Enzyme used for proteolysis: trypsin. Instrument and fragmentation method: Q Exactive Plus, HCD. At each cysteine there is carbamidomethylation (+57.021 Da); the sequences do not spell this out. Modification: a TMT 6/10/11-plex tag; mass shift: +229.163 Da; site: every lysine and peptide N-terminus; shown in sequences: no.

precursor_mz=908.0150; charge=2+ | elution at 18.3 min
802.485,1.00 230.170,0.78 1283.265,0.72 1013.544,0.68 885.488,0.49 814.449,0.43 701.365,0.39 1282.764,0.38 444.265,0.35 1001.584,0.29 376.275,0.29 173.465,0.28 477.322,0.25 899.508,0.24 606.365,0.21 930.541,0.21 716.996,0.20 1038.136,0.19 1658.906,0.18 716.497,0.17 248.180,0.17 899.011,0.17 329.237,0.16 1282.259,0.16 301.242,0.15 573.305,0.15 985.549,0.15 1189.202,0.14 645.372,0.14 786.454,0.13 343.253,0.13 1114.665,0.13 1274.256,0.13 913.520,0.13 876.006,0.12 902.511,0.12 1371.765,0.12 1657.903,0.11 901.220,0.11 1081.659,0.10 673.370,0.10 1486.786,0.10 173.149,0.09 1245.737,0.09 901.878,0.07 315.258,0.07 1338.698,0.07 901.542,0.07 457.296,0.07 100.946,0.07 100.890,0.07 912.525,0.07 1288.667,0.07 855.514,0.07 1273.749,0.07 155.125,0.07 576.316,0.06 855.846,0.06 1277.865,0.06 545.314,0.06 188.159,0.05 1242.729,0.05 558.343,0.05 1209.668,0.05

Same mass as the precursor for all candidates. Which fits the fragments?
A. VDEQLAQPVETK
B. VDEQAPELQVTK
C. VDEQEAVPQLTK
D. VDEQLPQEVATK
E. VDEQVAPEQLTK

A
b and y ions with a match: 19 for A, 11 for B, 11 for C, 13 for D and 11 for E.

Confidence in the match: 99%
Fragment ions:
y1	376.275
y2	477.322
y3	606.365
y5	802.485
y6	930.541
y7	1001.584
y8	1114.665
y9	1242.729
y10	1371.765
y11	1486.786
b1	329.237
b2	444.265
b3	573.305
b4	701.365
b5	814.449
b6	885.488
b7	1013.544
b9	1209.668
b10	1338.698
y6-H2O	912.525
y6-NH3	913.520
a1	301.242
a3	545.314
a4	673.370
a5	786.454
a7	985.549
prec-H2O(2+)	899.011
prec-NH3(2+)	899.508
tag ion	230.170